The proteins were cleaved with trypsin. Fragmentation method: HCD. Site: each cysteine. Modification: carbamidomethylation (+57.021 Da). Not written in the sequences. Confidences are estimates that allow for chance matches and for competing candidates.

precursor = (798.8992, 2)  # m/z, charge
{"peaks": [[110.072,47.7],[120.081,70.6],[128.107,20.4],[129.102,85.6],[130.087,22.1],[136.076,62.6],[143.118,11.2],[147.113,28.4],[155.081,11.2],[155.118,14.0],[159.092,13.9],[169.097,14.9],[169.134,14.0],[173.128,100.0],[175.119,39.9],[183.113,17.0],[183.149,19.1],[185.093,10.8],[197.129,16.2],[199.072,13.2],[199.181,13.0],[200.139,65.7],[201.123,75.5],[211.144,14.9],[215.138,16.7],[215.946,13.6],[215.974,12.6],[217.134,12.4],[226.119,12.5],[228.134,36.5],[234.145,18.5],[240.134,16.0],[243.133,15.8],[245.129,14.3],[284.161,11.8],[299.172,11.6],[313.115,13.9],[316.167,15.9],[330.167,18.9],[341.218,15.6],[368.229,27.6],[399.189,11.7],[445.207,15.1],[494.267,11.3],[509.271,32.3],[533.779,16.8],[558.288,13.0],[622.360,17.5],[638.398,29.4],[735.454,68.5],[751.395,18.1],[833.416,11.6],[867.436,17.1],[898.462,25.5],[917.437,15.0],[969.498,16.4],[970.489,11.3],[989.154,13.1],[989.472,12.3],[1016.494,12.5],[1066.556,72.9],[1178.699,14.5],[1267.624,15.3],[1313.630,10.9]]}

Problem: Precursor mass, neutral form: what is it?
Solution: A neutral mass of 1595.784 Da follows from (m/z − 1.00728) × 2.

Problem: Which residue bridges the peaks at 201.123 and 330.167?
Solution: Gap of 129.044 observed, consistent with residue mass 129.043 for glutamate (E).

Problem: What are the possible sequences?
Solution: SLESNPAFEIFQSK [secure]

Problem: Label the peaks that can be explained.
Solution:
| m/z | ion |
|---|---|
| 120.081 | immonium F |
| 129.102 | y1-H2O |
| 130.087 | y1-NH3 |
| 147.113 | y1 |
| 173.128 | a2 |
| 183.113 | b2-H2O |
| 201.123 | b2 |
| 234.145 | y2 |
| 316.167 | PAF internal |
| 330.167 | b3 |
| 399.189 | b4-H2O |
| 445.207 | PAFE internal |
| 509.271 | y4 |
| 533.779 | y9++ |
| 558.288 | PAFEI internal |
| 622.360 | y5 |
| 751.395 | y6 |
| 898.462 | y7 |
| 969.498 | y8 |
| 1066.556 | y9 |
| 1267.624 | y11 |

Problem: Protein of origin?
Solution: Schlafen family member 8 (Slfn8, B1ARD8), residues 180 to 193; it is shared, with other genes numbering 6.